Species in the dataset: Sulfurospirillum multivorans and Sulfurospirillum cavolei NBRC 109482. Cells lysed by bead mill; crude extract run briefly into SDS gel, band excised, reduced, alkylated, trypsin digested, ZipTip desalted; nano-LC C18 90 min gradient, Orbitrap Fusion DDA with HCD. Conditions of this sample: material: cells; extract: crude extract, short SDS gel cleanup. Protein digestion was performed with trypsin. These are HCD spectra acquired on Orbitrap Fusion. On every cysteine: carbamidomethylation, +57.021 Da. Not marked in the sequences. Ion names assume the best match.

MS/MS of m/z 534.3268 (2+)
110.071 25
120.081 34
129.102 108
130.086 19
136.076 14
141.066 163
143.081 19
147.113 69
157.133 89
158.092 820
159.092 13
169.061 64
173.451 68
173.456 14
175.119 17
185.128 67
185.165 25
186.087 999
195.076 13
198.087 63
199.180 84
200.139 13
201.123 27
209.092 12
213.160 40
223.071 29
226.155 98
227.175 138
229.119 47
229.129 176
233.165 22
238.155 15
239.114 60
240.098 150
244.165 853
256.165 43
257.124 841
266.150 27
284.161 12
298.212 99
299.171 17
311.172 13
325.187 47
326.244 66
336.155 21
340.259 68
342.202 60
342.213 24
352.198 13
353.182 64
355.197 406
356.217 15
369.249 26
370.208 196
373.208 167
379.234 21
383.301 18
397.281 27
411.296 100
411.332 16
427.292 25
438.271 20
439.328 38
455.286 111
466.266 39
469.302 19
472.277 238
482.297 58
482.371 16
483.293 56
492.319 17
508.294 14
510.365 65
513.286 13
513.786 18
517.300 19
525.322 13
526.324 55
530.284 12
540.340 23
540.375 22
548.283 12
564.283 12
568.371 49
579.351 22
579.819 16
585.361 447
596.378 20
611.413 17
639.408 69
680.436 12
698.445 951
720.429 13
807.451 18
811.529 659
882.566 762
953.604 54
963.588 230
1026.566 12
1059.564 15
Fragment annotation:
y1 147.113
y2 244.165
y3 373.208
y4 472.277
y5 585.361
y6 698.445
y7 811.529
y8 882.566
y9 953.604
b2 186.087
b3 257.124
b4 370.208
b5 483.293
b6 596.378
y1-H2O 129.102
y1-NH3 130.086
y2-H2O 226.155
y3-H2O 355.197
y6-H2O 680.436
b2-NH3 169.061
b3-H2O 239.114
b3-NH3 240.098
b4-H2O 352.198
b4-NH3 353.182
b5-NH3 466.266
b6-NH3 579.351
a2 158.092
a3 229.129
a4 342.213
precursor-H2O(2+) 525.322
internal-AA 143.081
internal-AI-CO 157.133
internal-AI 185.128
internal-LV-CO 185.165
internal-IL-CO 199.180
internal-VE-CO 201.123
internal-LV 213.160
internal-IL 227.175
internal-VE 229.119
internal-AAI 256.165
internal-AIL 298.212
internal-LLV 326.244
internal-ILL 340.259
internal-LVE 342.202
internal-AAIL 369.249
internal-AILL 411.296
internal-ILLV 439.328
internal-LLVE 455.286
Best candidate: NAAILLVEPK
ID confidence: confident, 99%
PTMs: none | Mass error: +0.4 ppm | Explained intensity: 86% | Cleavages seen: 9 of 9 | From protein: DNA-directed RNA polymerase subunit beta' (rpoC, A0AA86AKX5) | Location: 966-975 | Species: Sulfurospirillum multivorans | Neutral mass: 1066.639 Da | Order not shown by the fragments: none